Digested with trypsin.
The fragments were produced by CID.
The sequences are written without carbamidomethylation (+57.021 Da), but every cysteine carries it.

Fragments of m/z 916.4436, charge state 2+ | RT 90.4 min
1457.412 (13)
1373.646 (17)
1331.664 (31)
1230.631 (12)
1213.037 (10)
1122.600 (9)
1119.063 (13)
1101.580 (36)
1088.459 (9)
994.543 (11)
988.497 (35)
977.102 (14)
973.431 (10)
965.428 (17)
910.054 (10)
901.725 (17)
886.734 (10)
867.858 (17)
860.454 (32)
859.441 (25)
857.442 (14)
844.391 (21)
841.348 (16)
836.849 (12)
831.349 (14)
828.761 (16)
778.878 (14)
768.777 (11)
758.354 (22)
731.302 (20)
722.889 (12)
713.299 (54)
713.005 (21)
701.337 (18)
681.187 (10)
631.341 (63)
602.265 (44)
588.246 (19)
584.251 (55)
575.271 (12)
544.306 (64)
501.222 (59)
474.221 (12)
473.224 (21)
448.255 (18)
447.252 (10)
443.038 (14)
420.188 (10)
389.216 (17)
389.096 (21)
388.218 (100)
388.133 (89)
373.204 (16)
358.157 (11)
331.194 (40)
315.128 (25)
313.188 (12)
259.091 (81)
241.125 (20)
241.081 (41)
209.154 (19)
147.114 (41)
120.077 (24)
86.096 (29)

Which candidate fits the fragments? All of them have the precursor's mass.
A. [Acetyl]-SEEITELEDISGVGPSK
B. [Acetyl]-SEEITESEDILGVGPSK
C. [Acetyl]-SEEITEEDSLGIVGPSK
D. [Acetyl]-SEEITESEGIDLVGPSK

A: [Acetyl]-SEEITELEDISGVGPSK. Matched fragment ions of the b and y series: 19 for A, 13 for B, 12 for C and 12 for D.

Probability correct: 0.99
What each peak is: 86.096 -> immonium L/I, 147.114 -> y1, 241.081 -> b2-H2O, 259.091 -> b2, 313.188 -> y3-H2O, 331.194 -> y3, 358.157 -> int LED, 388.133 -> b3, 388.218 -> y4, 473.224 -> a4, 501.222 -> b4, 544.306 -> y6, 584.251 -> b5-H2O, 602.265 -> b5, 631.341 -> y7, 713.299 -> b6-H2O, 722.889 -> y14²⁺, 731.302 -> b6, 778.878 -> y15-NH3²⁺, 844.391 -> b7, 859.441 -> y9, 973.431 -> b8, 988.497 -> y10, 1088.459 -> b9, 1101.580 -> y11, 1230.631 -> y12, 1331.664 -> y13